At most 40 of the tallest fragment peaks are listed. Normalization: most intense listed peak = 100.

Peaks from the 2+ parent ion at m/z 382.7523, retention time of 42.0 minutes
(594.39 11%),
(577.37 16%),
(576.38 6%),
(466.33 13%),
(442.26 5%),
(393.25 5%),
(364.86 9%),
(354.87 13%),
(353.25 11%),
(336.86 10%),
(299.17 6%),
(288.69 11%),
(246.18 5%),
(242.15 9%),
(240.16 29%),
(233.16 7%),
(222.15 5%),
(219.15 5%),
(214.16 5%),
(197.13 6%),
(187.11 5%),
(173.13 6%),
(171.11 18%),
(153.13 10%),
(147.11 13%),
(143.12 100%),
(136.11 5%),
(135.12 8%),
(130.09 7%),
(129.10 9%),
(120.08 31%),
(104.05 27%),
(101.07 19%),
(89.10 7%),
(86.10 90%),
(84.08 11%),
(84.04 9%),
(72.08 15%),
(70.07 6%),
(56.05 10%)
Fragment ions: y1 at 153.13; y2 at 240.16; y3 at 353.25; y4 at 466.33; y5 at 594.39; b2 at 171.11; b3 at 299.17; y1-H2O at 135.12; y1-NH3 at 136.11; y2-H2O at 222.15; y5-H2O at 576.38; y5-NH3 at 577.37; y5-H2O^2 at 288.69; a2 at 143.12; internal-LQ-CO at 214.16; internal-LQ at 242.15; internal-QLLS at 442.26; Imm-Q-NH3 at 84.04; Imm-L/I at 86.10; Imm-Q at 101.07
Peptide: GLQLLSK[Label:13C(6)] - 99%
Chemical formula: C28[13C]6H63N9O10; Species: Mus musculus; Neutral mass: 763.490 Da; Order not shown by the fragments: G1-L2

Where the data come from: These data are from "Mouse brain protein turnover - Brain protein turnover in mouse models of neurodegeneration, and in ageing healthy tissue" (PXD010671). The sample was prepared from Mus musculus. Mice fed 13C6-lysine diet for 6-8 days; tissue fractionated, proteins detergent-extracted, SDS-PAGE, 16 gel slices in-gel trypsin digested; nanoLC C18 120 min gradient, Q Exactive Plus DDA HCD; SILAM turnover and label-free quantification in MaxQuant. Recorded for this sample: medium: heavy lysine (13C6-lysine) diet. Proteolytic enzyme: trypsin. The spectra were recorded with HCD fragmentation.